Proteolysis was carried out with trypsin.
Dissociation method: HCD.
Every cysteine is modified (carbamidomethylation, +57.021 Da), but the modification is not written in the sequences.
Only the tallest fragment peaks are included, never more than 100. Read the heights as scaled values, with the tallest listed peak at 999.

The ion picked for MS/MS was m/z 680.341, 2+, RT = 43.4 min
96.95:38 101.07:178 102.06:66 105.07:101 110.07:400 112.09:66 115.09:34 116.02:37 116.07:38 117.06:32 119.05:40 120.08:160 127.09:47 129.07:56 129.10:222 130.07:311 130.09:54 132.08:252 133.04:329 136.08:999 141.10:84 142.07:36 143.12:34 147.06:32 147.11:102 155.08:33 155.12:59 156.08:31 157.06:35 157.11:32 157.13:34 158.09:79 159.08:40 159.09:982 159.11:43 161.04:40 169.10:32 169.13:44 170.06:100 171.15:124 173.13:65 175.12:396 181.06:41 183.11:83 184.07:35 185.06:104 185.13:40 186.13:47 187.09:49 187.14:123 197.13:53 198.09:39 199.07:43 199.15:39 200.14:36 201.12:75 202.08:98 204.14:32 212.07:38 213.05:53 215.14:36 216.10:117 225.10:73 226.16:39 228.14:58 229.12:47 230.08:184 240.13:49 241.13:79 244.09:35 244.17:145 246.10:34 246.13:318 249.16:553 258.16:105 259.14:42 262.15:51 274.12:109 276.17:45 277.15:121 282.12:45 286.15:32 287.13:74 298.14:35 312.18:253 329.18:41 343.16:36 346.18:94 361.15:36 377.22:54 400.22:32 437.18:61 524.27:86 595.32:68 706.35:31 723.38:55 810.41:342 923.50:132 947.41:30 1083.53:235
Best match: YICISQAFTTR
Confidence: 99%
PTMs: only the fixed ones
Chemical formula: C60H94N16O18S
Calculated monoisotopic mass: 1358.6653 Da
Intensity explained: 38%
Bonds covered: 8 of 10
Observed mass: 1358.667 Da
Order not fixed by the main ion series: Y1-I2, A7-F8
What each peak is: 101.07 = imm Q; 112.09 = imm R-NH3; 120.08 = imm F; 133.04 = imm C(cam); 136.08 = imm Y; 157.11 = y1-H2O; 158.09 = y1-NH3; 175.12 = y1; 249.16 = a2; 259.14 = y2-NH3; 276.17 = y2; 277.15 = b2; 287.13 = int. SQA; 329.18 = int. ISQ; 361.15 = int. CIS; 377.22 = y3; 400.22 = int. ISQA; 437.18 = b3; 595.32 = y5; 706.35 = y6-NH3; 723.38 = y6; 810.41 = y7; 923.50 = y8; 1083.53 = y9